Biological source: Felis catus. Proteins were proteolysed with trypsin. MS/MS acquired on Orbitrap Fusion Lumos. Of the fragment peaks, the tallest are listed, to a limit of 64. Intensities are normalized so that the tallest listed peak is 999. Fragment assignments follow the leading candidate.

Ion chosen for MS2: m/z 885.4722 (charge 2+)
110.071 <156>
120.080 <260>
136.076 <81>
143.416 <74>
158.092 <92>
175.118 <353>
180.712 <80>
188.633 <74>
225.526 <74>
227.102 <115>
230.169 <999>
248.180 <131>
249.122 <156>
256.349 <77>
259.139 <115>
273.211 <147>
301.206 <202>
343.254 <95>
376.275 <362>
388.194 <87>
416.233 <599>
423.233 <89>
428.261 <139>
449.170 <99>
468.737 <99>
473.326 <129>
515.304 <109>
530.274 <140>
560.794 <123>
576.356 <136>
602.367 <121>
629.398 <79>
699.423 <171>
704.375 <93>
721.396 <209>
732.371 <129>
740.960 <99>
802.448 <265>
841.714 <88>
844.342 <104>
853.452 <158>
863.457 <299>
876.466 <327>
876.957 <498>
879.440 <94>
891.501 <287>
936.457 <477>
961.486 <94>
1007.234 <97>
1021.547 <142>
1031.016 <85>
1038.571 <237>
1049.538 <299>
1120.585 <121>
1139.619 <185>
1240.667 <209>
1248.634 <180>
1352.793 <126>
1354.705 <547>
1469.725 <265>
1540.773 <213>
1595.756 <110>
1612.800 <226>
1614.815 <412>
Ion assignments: y1 +R at 175.118, y3 +FT at 423.233, y7 at 721.396, y9 +GL at 891.501, y10 +F at 1038.571, y11 +T at 1139.619, y12 +T at 1240.667, y13 +N at 1354.705, y14 +N(deam) at 1469.725, b1 +(tmt)-A at 301.206, b2 +N(deam) at 416.233, b3 +N at 530.274, b5 +TT at 732.371, b6 +F at 879.440, b7 +G at 936.457, b8 +L at 1049.538, b9 +A at 1120.585, b11 +AG at 1248.634, y1-NH3 at 158.092, y2-NH3 at 259.139, y7-NH3 at 704.375, y10-NH3 at 1021.547, a1 at 273.211, p-H2O++ at 876.466, p-NH3++ at 876.957, internal TF at 249.122, Imm-F at 120.080, tag ion at 230.169
Possible identities:
1. (tmt)-AN(deam)NTTFGLAAGVFTR	99%
Mods: a TMT 6/10/11-plex tag on the N-terminus and deamidation on N2 | Chemical formula: C76[13C]4H125N20[15N]O24 | Calculated mass: 1768.9311 Da | Cleavages seen: 12 of 14 | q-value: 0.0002 | Source protein: Aldehyde dehydrogenase domain-containing protein (ALDH9A1, A0ABI7W1L9) | Observed mass: 1768.930 Da